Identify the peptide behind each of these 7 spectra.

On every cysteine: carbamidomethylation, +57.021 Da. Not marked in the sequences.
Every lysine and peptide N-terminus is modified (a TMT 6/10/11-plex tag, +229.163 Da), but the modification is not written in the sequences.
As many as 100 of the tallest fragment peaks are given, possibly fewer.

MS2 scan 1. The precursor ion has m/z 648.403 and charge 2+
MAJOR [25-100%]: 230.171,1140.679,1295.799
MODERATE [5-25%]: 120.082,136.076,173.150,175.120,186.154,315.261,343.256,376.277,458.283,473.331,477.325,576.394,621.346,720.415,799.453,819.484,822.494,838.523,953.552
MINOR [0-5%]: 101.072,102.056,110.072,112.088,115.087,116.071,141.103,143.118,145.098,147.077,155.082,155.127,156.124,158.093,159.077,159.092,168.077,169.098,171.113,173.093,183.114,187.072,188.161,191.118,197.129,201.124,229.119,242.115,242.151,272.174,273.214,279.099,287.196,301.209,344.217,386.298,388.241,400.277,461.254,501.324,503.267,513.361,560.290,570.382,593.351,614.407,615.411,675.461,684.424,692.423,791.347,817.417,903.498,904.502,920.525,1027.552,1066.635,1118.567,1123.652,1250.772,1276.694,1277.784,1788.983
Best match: IDYVVTK - 99%
Modified residues: only the fixed ones
Precursor neutral mass: 1294.791 Da
Peaks accounted for:
- imm(Y), 136.076
- tag ion, 230.171
- a1, 315.261
- b1, 343.256
- y1, 376.277
- b2, 458.283
- y2, 477.325
- y3, 576.394
- a3, 593.351
- b3, 621.346
- y4, 675.461
- a4, 692.423
- b4, 720.415
- b5, 819.484
- y5, 838.523
- b6, 920.525
- y6, 953.552
- precursor, 1295.799

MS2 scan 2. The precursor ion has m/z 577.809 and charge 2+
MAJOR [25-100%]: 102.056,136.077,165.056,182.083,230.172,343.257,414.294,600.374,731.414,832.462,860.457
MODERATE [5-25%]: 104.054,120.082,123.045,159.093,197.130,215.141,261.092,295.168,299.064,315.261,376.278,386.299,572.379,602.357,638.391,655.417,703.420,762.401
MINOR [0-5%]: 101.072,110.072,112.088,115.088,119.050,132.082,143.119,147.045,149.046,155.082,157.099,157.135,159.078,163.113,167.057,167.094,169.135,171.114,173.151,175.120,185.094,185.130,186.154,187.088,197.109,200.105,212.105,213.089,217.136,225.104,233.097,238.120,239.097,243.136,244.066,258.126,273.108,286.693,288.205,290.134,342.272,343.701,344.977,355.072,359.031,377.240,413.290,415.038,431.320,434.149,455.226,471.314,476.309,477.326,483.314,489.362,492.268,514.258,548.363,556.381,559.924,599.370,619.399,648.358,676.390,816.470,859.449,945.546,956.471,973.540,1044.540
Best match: IAWMEIY - 95%
Modified residues: only the fixed ones
Precursor neutral mass: 1153.603 Da
Peaks accounted for:
- imm(E), 102.056
- imm(M), 104.054
- imm(Y), 136.077
- imm(W), 159.093
- y1, 182.083
- int(EI-CO), 215.141
- tag ion, 230.172
- int(ME-CO), 233.097
- int(EI), 243.136
- int(AW), 258.126
- int(ME), 261.092
- y2, 295.168
- a1, 315.261
- b1, 343.257
- a2, 386.299
- b2, 414.294
- a3, 572.379
- b3, 600.374
- a4, 703.420
- b4, 731.414
- a5, 832.462
- b5, 860.457
- a6, 945.546
- b6, 973.540

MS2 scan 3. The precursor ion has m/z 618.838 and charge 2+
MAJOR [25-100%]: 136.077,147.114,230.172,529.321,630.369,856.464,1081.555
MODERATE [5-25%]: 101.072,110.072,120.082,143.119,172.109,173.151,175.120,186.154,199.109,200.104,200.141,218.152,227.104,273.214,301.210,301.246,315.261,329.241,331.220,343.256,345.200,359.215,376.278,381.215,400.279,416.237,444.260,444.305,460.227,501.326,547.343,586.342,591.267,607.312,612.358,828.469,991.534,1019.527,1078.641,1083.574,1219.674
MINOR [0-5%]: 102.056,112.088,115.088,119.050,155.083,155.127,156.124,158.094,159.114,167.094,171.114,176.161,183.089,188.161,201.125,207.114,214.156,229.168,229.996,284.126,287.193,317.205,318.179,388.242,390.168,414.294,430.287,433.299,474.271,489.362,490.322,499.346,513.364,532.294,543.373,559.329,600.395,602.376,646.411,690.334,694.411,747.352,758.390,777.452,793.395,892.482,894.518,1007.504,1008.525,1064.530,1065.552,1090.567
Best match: DDMVGGGK - 90%
Modified residues: only the fixed ones
Precursor neutral mass: 1235.661 Da
Peaks accounted for:
- tag ion, 230.172
- a1, 317.205
- b1, 345.200
- y1, 376.278
- y2, 433.299
- b2, 460.227
- y3, 490.322
- y4, 547.343
- b3, 591.267
- y5, 646.411
- b4, 690.334
- b5, 747.352
- y6, 777.452
- y7, 892.482

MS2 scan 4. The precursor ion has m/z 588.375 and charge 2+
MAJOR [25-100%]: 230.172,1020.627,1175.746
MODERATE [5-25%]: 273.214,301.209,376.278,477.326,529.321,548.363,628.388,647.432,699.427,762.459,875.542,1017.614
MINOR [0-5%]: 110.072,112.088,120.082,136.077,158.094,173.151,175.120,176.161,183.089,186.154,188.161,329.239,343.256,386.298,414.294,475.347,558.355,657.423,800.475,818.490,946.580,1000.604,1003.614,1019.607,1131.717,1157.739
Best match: ALDVATK - 99%
Modified residues: only the fixed ones
Precursor neutral mass: 1174.735 Da
Peaks accounted for:
- tag ion, 230.172
- a1, 273.214
- b1, 301.209
- y1, 376.278
- a2, 386.298
- b2, 414.294
- y2, 477.326
- b3, 529.321
- y3, 548.363
- b4, 628.388
- y4, 647.432
- b5, 699.427
- y5, 762.459
- b6, 800.475
- y6, 875.542
- precursor, 1175.746

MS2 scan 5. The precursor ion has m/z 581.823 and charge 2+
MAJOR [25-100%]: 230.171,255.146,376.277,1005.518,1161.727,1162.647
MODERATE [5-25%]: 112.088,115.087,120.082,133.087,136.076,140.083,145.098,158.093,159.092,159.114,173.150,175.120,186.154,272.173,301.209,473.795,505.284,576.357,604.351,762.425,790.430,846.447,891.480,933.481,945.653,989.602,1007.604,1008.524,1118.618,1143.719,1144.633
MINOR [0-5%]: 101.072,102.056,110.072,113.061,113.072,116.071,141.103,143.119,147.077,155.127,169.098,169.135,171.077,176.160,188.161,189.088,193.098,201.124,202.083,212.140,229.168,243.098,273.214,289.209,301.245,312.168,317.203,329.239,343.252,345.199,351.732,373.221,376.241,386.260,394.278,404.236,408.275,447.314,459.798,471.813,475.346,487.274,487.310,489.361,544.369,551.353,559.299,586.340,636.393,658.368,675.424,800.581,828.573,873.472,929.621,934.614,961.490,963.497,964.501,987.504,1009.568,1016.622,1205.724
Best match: SSTVWTPR - 99%
Modified residues: only the fixed ones
Precursor neutral mass: 1161.631 Da
Peaks accounted for:
- imm(R-NH3), 112.088
- y1-NH3, 158.093
- imm(W), 159.092
- y1, 175.120
- tag ion, 230.171
- y2-NH3, 255.146
- y2, 272.173
- a1, 289.209
- b1, 317.203
- y3, 373.221
- a2, 376.241
- b2, 404.236
- b3-H2O, 487.274
- b3, 505.284
- y4, 559.299
- a4, 576.357
- b4-H2O, 586.340
- b4, 604.351
- y5, 658.368
- b5, 790.430
- y7, 846.447
- b6-H2O, 873.472
- b6, 891.480
- precursor, 1162.647

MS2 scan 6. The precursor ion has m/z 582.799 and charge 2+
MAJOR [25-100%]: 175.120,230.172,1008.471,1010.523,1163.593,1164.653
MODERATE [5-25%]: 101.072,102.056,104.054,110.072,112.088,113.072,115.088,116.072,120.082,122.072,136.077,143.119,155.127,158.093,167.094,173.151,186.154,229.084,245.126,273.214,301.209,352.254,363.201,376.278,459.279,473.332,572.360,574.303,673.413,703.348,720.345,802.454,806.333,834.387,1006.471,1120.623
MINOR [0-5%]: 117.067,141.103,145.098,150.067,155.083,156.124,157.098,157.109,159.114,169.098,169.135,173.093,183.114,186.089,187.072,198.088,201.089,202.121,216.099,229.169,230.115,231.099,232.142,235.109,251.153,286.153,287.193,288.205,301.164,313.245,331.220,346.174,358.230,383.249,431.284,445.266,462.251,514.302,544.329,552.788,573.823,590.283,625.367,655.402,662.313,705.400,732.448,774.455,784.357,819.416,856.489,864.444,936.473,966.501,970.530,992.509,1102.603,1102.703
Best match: GASEQ(+0.98)MVGR - 90%
Modified residues: deamidation on Q5
Precursor neutral mass: 1163.583 Da
Peaks accounted for:
- imm(E), 102.056
- imm(M), 104.054
- imm(R-NH3), 112.088
- y1-H2O, 157.109
- y1-NH3, 158.093
- y1, 175.120
- tag ion, 230.172
- y2, 232.142
- b1, 287.193
- b2, 358.230
- b3, 445.266
- y4, 462.251
- b4, 574.303
- b5, 703.348
- y6, 720.345
- b6, 834.387

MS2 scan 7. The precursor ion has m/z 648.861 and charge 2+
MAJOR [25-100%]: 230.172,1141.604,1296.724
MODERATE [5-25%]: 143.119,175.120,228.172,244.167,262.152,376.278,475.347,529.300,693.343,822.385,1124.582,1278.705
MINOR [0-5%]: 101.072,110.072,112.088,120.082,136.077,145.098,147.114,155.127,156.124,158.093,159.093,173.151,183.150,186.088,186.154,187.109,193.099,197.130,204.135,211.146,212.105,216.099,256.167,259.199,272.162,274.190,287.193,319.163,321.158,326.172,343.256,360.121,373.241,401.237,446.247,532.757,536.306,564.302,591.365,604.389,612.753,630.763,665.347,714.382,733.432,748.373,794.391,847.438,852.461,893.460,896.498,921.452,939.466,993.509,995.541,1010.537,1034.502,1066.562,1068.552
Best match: GNYEQ(+0.98)VK - 99%
Modified residues: deamidation on Q5
Precursor neutral mass: 1295.707 Da
Peaks accounted for:
- imm(Y), 136.077
- tag ion, 230.172
- a1, 259.199
- b1, 287.193
- a2, 373.241
- y1, 376.278
- b2, 401.237
- y2, 475.347
- a3, 536.306
- b3, 564.302
- y3, 604.389
- a4, 665.347
- b4, 693.343
- y4, 733.432
- a5, 794.391
- b5, 822.385
- a6, 893.460
- y5, 896.498
- b6, 921.452
- y6-NH3, 993.509
- y6, 1010.537
- precursor, 1296.724

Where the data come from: Material from Cupriavidus necator H16 was analysed. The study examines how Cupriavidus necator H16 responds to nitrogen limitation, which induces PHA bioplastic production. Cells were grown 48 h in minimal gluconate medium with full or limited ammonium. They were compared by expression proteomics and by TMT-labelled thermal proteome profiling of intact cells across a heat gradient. Protease: trypsin. These spectra were measured on Q Exactive. Note that fragments of known charge are reported as if singly charged.